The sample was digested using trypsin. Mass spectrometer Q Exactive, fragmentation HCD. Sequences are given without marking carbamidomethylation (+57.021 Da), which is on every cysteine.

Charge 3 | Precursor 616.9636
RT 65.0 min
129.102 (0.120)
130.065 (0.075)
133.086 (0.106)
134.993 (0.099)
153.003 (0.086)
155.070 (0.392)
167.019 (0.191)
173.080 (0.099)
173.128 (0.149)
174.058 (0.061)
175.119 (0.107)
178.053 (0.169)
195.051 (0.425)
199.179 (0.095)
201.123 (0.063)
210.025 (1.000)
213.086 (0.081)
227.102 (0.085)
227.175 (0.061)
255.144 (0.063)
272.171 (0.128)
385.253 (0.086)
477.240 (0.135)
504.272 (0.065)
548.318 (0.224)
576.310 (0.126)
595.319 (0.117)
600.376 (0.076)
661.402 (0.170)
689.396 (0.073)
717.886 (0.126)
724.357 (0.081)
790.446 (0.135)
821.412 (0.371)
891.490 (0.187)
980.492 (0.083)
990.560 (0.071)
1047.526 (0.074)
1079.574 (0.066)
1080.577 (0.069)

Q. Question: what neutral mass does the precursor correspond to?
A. 1847.869 Da, from (m/z − 1.00728) × 3.

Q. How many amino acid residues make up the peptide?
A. Residues: 15.

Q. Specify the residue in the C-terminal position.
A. Arginine, symbol R.

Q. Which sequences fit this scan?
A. [Acetyl]-MQNEEGQVTELYIPR, 99%

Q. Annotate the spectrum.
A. y4 548.318, y7 891.490, y5 661.402, y6 790.446, y2 272.171, y1 175.119, y3 385.253, y8 990.560, y2-NH3 255.144, b1 174.058

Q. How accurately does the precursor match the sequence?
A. Error -1.8 ppm vs. calculated m/z 616.9647.

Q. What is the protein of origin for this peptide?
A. Small ribosomal subunit protein eS21y (RPS21C, Q3E902), residues 1 to 15.

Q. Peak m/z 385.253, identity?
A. The annotation at m/z 385.253 is y3, which stands for the last 3 residues (IPR), charge 1+.

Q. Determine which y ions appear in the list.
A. y1, y2, y3, y4, y5, y6, y7 and y8.